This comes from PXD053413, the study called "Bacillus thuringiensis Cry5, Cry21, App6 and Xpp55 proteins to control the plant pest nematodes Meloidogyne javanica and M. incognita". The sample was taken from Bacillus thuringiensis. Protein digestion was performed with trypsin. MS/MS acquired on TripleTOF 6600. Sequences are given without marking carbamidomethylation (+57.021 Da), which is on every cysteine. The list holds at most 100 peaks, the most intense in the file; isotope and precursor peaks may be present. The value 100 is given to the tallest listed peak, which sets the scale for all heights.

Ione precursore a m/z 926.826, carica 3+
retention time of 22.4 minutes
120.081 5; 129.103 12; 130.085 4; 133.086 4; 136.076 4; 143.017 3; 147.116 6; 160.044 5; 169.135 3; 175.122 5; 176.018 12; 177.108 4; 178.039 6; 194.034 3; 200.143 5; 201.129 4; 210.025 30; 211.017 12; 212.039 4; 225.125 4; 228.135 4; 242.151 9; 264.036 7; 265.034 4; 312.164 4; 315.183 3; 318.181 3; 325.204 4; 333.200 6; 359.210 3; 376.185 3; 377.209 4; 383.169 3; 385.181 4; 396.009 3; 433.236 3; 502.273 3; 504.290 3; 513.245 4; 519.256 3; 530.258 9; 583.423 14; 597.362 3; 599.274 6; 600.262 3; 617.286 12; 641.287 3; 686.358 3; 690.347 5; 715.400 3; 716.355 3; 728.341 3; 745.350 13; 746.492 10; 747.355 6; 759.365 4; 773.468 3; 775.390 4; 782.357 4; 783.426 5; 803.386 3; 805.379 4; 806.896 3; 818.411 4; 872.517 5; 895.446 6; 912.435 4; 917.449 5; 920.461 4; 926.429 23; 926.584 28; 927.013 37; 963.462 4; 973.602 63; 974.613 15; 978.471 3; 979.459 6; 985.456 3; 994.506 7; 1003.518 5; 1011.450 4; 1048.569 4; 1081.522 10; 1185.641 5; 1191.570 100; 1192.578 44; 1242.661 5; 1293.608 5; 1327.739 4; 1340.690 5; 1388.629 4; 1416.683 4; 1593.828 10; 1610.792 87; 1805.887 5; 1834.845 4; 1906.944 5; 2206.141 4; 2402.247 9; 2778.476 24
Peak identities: y8+ = 920.461; y9+ = 1048.569; y11+ = 1340.690; y14+ = 1593.828; y16+ = 1805.887; y17+ = 1906.944; y18++ = 1003.518; y20+ = 2206.141; y22+ = 2402.247; b7+ = 773.468; b8+ = 872.517; b11+ = 1185.641; b12+ = 1242.661; b18++ = 994.506; y1-H2O+ = 129.103; y1-NH3+ = 130.085; b3-H2O+ = 359.210; imm F = 120.081; imm Y = 136.076
Matches: {"KTFPVSIVTPDGPVYEKEVEMVSVK": 0.90}
Mods: none; Calculated monoisotopic mass: 2777.4561 Da; Bond coverage: 11 of 24; Protein's organism: Bacillus thuringiensis; Residues whose order the peaks leave open: K1-F3, P4-V5, S6-I7, P10-D11, P13-V14, Y15-E16, V19-K25